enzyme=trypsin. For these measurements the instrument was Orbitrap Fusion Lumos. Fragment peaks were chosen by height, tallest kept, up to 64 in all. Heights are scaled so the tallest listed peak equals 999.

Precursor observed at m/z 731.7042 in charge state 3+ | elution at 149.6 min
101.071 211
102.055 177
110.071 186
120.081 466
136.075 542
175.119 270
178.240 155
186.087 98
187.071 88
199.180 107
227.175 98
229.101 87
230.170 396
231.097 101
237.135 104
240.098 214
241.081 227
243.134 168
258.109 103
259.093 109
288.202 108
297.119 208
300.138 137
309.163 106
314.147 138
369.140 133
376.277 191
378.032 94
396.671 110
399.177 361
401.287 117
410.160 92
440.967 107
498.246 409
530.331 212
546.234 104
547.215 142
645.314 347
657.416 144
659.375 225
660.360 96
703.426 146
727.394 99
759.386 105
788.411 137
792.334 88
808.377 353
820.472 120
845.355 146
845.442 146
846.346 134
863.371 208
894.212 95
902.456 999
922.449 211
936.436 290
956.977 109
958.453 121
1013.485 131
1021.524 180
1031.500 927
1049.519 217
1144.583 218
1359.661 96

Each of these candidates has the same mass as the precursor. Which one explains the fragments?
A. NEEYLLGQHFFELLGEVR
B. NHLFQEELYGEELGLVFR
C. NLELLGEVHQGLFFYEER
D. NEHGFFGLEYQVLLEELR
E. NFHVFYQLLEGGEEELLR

Answer: E
Counting the matched b and y ions gives 1 for A, 1 for B, 1 for C, 3 for D and 16 for E.

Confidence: 99%
Peak assignments: 175.119: y1 | 288.202: y2 | 401.287: y3 | 530.331: y4 | 659.375: y5 | 788.411: y6 | 845.442: y7 | 902.456: y8 | 1031.500: y9 | 1144.583: y10 | 399.177: b3 | 498.246: b4 | 645.314: b5 | 808.377: b6 | 936.436: b7 | 1049.519: b8 | 1013.485: y9-H2O | 1021.524: a8 | 187.071: EG internal | 199.180: LL-CO internal | 227.175: LL internal | 231.097: EE-CO internal | 237.135: HV internal | 241.081: EE-H2O internal | 243.134: LE internal | 259.093: EE internal | 101.071: Imm-Q | 102.055: Imm-E | 110.071: Imm-H | 120.081: Imm-F | 136.075: Imm-Y